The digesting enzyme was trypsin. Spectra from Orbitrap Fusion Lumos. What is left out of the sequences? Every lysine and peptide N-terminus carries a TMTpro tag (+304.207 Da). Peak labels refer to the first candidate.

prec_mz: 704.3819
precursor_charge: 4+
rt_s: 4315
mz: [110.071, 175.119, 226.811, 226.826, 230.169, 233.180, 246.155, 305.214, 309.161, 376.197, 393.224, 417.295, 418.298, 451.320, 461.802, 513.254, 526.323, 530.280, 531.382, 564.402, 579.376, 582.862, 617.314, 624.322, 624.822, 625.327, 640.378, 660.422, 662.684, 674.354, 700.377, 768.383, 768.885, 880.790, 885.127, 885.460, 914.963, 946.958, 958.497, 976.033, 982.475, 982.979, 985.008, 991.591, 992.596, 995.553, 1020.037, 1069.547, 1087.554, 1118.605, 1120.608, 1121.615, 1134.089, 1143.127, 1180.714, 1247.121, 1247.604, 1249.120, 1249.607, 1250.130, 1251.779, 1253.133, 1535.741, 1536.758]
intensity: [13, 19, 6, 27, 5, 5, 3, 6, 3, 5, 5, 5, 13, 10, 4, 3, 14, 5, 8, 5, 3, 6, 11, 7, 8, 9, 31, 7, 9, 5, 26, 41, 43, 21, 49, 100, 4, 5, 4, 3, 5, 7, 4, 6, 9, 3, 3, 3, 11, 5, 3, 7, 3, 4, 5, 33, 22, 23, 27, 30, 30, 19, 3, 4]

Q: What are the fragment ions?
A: 768.89: y12++ isotope; 768.38: y12++; 640.38: b6++; 700.38: b12+++; 880.79: b17+++; 175.12: y1+; 526.32: b4++; 110.07: Imm-H; 617.31: y5+; 1087.55: y9+; 662.68: b11+++; 982.98: y16++ isotope; 305.21: tag ion; 582.86: b5++; 982.48: y16++; 530.28: y4+; 946.96: y15++; 393.22: y3+; 376.20: y3-NH3+; 958.50: y8+; 461.80: b3++; 1143.13: b14++; 985.01: b11-NH3++; 1536.76: y12+ isotope; 1069.55: y9-H2O+; 513.25: y4-NH3+; 1535.74: y12+; 246.16: y2+; 309.16: y5++

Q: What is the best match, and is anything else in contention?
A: NKAELDEYREELVSHFAR [99%]

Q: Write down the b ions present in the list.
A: b3, b4, b5, b6, b11, b12, b14 and b17.

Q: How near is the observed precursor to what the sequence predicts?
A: The deviation from the calculated m/z of 704.3812 is +1.0 ppm.

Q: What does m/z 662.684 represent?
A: The ion b11+++ accounts for m/z 662.684: the first 11 residues (NKAELDEYREE), charge 3+.